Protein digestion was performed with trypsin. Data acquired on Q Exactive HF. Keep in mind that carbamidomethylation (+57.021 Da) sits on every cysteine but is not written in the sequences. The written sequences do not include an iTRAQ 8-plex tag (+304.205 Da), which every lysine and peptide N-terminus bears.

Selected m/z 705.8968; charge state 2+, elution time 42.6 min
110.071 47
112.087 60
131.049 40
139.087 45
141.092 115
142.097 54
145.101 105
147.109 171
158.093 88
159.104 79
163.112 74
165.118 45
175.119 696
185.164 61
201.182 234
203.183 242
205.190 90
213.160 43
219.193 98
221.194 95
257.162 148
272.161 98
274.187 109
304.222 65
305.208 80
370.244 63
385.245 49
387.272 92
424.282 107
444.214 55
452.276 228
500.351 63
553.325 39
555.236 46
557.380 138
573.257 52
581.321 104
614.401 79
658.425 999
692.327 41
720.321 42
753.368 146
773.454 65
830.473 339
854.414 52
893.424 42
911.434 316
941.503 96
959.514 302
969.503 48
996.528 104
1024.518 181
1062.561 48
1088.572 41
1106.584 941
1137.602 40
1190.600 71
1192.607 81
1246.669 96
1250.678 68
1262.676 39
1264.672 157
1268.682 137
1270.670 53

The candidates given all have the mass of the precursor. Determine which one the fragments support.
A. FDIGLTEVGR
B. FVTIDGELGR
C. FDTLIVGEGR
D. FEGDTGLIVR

FEGDTGLIVR, option D.

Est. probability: 99%
Ion assignments: 658.425 -> y6, 175.119 -> y1, 830.473 -> y8, 911.434 -> b6, 959.514 -> y9, 452.276 -> b1, 1024.518 -> b7, 257.162 -> y2-NH3, 753.368 -> b4, 557.380 -> y5, 274.187 -> y2, 424.282 -> a1, 581.321 -> b2, 996.528 -> a7, 272.161 -> int TGL, 941.503 -> y9-H2O, 387.272 -> y3, 158.093 -> y1-NH3, 773.454 -> y7, 370.244 -> y3-NH3, 500.351 -> y4, 185.164 -> int IV-CO, 112.087 -> Imm-R-NH3, 854.414 -> b5, 385.245 -> int TGLI, 213.160 -> int IV, 893.424 -> b6-H2O, 1137.602 -> b8, 553.325 -> a2